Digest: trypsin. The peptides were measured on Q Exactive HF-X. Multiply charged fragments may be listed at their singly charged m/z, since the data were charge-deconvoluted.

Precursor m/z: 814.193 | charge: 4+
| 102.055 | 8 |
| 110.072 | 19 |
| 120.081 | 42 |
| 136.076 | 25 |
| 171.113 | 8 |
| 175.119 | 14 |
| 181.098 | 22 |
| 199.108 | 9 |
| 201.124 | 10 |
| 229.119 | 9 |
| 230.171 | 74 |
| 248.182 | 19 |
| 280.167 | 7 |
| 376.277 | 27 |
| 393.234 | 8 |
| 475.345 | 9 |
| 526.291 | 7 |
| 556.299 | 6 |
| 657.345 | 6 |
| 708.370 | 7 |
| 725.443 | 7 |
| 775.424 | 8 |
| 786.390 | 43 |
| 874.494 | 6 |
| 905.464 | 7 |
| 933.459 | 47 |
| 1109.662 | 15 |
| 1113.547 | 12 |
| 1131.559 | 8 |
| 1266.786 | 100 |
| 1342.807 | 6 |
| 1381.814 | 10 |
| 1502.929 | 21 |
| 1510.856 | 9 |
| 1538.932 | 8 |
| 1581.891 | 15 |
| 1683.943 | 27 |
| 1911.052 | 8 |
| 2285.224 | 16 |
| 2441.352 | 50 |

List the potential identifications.
(+229.16)-YYTEFPTVLDITAEDPSK(+229.16)SYVK(+229.16), very strong, 99%

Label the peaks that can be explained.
{"102.06": "Imm-E", "120.08": "Imm-F", "136.08": "Imm-Y", "171.11": "internal-PT-CO", "181.10": "internal-PT-H2O", "199.11": "internal-PT", "201.12": "internal-TV", "229.12": "internal-LD", "230.17": "cleaved tag", "376.28": "y1", "393.23": "b1", "475.35": "y2", "526.29": "internal-PTVLD", "556.30": "b2", "657.35": "b3", "725.44": "y4", "786.39": "b4", "905.46": "a5", "933.46": "b5", "1113.55": "b7-H2O", "1131.56": "b7", "1266.79": "y7", "1381.81": "y8", "1510.86": "y9", "1581.89": "y10", "1911.05": "y13"}

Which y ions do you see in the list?
y1, y2, y4, y7, y8, y9, y10 and y13.